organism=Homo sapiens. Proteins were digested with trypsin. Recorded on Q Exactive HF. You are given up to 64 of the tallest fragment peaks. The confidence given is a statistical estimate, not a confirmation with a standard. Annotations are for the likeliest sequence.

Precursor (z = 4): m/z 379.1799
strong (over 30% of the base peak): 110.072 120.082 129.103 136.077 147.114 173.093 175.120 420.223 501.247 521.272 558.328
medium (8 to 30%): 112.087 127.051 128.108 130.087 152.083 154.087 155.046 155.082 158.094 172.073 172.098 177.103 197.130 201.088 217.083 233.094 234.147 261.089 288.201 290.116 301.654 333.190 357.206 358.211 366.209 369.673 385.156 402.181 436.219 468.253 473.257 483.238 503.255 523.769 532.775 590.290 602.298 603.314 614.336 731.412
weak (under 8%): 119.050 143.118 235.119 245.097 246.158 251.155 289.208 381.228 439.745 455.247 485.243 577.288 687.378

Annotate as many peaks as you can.
147.114 (y1+) | 381.228 (y3+) | 731.412 (y6+) | 366.209 (y6++) | 439.745 (y7++) | 468.253 (y8++) | 532.775 (y9++) | 590.290 (y10++) | 172.073 (b2+) | 129.103 (y1-H2O+) | 130.087 (y1-NH3+) | 523.769 (y9-H2O++) | 155.046 (b2-NH3+) | 110.072 (imm. H) | 112.087 (imm. R-NH3) | 120.082 (imm. F) | 136.077 (imm. Y)

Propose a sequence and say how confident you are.
GNYDEGFGHRPHK
Chance of being right: 99%
Close rivals: nothing close

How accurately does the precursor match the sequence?
We calculate m/z 379.1787, so the error is +3.1 ppm.